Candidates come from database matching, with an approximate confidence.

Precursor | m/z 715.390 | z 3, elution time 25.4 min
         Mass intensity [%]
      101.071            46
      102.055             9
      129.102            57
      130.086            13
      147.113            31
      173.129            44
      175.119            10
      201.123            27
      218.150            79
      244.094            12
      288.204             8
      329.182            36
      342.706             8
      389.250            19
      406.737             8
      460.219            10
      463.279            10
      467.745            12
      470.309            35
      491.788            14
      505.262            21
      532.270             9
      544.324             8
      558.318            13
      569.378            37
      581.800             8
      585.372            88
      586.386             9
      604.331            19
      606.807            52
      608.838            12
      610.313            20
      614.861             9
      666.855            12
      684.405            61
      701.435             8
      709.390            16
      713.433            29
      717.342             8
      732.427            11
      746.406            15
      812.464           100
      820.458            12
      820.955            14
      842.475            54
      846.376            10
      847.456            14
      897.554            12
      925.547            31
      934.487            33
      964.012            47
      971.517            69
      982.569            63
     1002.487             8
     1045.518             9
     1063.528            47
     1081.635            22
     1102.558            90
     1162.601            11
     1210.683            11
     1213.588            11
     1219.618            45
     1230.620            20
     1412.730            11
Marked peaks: 147.113 [y1], 1219.618 [y12], 610.313 [y12(2+)], 666.855 [y13(2+)], 684.405 [b6], 342.706 [b6(2+)], 812.464 [b7], 406.737 [b7(2+)], 925.547 [b8], 463.279 [b8(2+)], 129.102 [y1-18], 130.086 [y1-17], 897.554 [a8], 709.390 [precursor-18(3+)], 101.071 [immonium Q], 102.055 [immonium E]
Match: TRALLEQLQDSGAEISIATK (confidence 0.55); alternatively none of these (confidence 0.45)
Further peaks fit a co-eluting peptide: SLQMEEQPVTLR/2 at m/z 715.87, with 175.119 [y1], 201.123 [b2], 288.204 [y2], 329.182 [b3], 389.250 [y3], 585.372 [y5], 713.433 [y6], 842.475 [y7], 971.517 [y8], 1102.558 [y9], 1230.620 [y10]

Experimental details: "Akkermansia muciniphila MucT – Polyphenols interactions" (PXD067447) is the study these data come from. Organism: Akkermansia muciniphila ATCC BAA-835. Conditions of this sample: strain: MucT (ATCC BAA-835); material: cells; medium: basal medium; treatment: vehicle control; time: 12 h. Protein digestion was performed with trypsin. Mass spectrometer Orbitrap Exploris 480, fragmentation HCD.